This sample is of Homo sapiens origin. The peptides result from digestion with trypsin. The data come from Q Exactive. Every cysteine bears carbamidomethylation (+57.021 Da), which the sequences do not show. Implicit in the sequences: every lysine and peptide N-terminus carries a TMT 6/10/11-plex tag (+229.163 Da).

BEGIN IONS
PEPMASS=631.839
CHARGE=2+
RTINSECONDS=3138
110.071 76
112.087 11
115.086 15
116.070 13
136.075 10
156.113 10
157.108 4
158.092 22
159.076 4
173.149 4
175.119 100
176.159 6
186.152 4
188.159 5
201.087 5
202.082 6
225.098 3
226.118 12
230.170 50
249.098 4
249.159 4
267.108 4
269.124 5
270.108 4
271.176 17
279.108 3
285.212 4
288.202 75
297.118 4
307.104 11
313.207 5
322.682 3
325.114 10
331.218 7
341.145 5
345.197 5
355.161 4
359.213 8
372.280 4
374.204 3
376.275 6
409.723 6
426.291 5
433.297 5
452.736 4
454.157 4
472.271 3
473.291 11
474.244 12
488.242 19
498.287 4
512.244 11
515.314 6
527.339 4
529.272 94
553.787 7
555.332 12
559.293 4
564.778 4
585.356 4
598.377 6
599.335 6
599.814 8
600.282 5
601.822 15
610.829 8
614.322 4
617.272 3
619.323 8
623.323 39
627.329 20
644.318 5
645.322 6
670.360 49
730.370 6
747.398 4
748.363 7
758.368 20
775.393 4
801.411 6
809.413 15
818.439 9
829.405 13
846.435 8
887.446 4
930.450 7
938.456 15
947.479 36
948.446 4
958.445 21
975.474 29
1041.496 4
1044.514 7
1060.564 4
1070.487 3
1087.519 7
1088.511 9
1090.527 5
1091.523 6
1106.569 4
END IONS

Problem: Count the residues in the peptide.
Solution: Number of residues: 8.

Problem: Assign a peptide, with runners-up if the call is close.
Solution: EREMAEIR - very strong, 99%

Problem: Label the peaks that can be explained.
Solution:
175.12,y1
288.20,y2
230.17,tag ion
623.32,prec-NH3 2+
947.48,a6
975.47,b6
158.09,y1-NH3
958.45,b6-NH3
758.37,b4-NH3
627.33,b3-NH3
488.24,b6 2+
271.18,y2-NH3
829.41,b5-NH3
112.09,Imm-R-NH3
818.44,a5
846.44,b5
619.32,y5
359.21,b1
748.36,y6
331.22,a1
515.31,b2
887.45,y7-NH3
157.11,y1-H2O
452.74,y7 2+
498.29,b2-NH3
775.39,b4
747.40,a4